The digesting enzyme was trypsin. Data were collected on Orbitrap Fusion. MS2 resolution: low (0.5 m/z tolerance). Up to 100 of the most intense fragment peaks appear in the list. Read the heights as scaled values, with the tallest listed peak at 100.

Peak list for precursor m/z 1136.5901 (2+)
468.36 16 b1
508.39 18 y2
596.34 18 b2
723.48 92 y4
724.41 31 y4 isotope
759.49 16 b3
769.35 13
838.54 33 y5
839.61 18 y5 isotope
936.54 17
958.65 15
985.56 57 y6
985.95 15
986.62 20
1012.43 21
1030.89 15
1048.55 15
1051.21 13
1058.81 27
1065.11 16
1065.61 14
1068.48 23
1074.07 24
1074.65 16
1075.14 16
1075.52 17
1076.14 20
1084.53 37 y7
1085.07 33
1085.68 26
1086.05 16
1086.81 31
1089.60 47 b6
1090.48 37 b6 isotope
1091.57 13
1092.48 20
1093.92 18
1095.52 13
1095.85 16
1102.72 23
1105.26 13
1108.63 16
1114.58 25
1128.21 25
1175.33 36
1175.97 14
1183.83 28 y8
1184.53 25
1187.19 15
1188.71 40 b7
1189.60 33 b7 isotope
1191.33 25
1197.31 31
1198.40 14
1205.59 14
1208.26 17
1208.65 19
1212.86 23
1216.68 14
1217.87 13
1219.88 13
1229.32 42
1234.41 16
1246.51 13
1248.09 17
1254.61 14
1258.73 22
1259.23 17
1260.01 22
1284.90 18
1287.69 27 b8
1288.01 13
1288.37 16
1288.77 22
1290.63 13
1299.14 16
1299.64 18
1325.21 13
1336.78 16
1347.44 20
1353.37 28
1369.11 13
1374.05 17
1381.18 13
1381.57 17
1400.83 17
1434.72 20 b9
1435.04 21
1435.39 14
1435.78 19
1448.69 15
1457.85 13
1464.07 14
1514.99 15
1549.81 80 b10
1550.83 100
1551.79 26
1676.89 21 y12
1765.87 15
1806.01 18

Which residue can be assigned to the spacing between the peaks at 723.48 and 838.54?
The gap amounts to 115.06; the matching residue is aspartate (D) at residue mass 115.03.

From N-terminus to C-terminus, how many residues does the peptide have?
The peptide is 14 residues long.

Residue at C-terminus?
K, that is, lysine.

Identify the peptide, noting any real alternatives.
[TMTpro]-YQYNTDVVFDSQGK[TMTpro], 99%